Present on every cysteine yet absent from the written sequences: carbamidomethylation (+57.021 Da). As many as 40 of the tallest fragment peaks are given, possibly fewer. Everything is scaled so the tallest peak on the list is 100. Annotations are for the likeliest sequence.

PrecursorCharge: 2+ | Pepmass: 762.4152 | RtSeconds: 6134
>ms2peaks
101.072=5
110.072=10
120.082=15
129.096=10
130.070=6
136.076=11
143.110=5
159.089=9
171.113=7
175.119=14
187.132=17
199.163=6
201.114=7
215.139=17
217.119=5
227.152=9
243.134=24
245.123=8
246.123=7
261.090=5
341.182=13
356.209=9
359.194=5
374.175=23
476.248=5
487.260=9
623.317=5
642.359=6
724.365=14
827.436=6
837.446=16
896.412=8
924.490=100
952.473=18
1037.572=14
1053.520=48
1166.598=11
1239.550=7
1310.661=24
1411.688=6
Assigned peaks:
175.12	y1 +R
642.36	y6
827.44	y8 +GQ
924.49	y9 +P
1037.57	y10 +L
243.13	b2 +LE
374.18	b3 +M
487.26	b4 +L
215.14	a2
101.07	Q immonium
Top hit: LEMLLPGQPEAVAR, 0.99
Formula: C67H114N18O20S | Calculated mass: 1522.8177 Da | Intensity explained: 40% | Bonds covered: 7 of 13 | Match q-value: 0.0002 | Source protein: Glutathione synthetase (GSS, P48637) | Location: 317-330 | Taxon: Homo sapiens | Measured neutral mass: 1522.816 Da | Peptide ends: one end was not made by the enzyme | Order not shown by the fragments: L1-E2, G7-Q8, P9-A13

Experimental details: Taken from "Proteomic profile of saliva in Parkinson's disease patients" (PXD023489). The sample under study is from Homo sapiens. Experimental condition: material: saliva. The peptides result from digestion with trypsin. Which instrument? Q Exactive.